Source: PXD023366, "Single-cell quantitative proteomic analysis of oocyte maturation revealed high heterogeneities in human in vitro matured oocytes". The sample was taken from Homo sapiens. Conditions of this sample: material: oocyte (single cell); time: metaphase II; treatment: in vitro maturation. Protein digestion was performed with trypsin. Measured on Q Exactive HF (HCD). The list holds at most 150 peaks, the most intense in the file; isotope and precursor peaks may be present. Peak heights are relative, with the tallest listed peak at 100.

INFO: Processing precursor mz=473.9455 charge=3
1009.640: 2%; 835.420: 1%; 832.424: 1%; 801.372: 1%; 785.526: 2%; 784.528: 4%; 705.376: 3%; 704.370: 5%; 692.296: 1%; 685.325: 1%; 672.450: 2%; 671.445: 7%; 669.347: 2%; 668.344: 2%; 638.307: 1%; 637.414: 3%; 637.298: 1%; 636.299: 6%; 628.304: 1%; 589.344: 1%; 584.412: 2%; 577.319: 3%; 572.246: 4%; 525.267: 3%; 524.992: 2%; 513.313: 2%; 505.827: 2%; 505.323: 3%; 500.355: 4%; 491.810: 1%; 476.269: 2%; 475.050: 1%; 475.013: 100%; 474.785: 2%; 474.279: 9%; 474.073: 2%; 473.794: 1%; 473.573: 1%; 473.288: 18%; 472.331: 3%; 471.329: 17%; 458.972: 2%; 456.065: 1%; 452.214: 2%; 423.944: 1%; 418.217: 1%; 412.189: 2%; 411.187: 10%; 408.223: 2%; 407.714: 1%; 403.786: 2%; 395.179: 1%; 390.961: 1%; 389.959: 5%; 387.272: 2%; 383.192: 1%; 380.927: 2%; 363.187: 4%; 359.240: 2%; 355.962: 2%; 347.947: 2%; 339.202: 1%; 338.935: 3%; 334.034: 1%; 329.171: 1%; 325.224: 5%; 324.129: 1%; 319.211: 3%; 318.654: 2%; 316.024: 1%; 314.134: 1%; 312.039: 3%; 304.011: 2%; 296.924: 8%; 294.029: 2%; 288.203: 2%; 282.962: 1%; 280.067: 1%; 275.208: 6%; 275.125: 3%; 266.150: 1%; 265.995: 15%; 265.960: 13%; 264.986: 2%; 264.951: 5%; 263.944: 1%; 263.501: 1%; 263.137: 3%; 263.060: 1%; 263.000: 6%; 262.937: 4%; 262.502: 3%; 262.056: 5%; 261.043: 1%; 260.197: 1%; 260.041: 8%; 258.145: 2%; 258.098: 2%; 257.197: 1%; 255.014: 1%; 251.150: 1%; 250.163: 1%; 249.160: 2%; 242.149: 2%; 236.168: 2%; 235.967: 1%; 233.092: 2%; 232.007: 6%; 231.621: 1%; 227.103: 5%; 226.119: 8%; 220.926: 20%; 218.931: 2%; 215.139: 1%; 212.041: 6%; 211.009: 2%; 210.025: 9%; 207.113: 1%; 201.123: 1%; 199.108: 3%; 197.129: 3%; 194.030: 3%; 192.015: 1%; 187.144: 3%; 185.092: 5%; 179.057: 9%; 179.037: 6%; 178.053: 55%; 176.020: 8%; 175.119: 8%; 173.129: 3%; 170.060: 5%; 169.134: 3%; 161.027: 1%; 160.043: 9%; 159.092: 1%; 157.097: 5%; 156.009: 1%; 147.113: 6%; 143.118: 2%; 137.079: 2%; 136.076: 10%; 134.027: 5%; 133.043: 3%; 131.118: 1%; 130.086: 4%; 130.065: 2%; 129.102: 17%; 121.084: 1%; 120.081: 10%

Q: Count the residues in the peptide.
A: The peptide has 13 residues.

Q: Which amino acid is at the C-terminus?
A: The residue is lysine (K).

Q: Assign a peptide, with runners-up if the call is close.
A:
1) PSPEPQISIPVKK	0.99

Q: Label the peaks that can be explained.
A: 147.113 y1, 275.208 y2, 471.329 y4, 236.168 y4²⁺, 584.412 y5, 671.445 y6, 784.528 y7, 1009.640 y9, 505.323 y9²⁺, 185.092 b2, 411.187 b4, 636.299 b6, 129.102 y1-H2O, 130.086 y1-NH3, 257.197 y2-H2O, 157.097 a2, 383.192 a4, 412.189 b4 isotope, 472.331 y4 isotope, 505.827 y9²⁺ isotope, 637.298 b6 isotope, 672.450 y6 isotope, 785.526 y7 isotope

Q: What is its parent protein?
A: Pyruvate dehydrogenase protein X component, mitochondrial (PDHX, O00330), residues 161 to 173.

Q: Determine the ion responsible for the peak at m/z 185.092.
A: m/z 185.092 is due to b2, that is, the first 2 residues (PS), charge 1+.

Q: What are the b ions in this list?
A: b2, b4 and b6.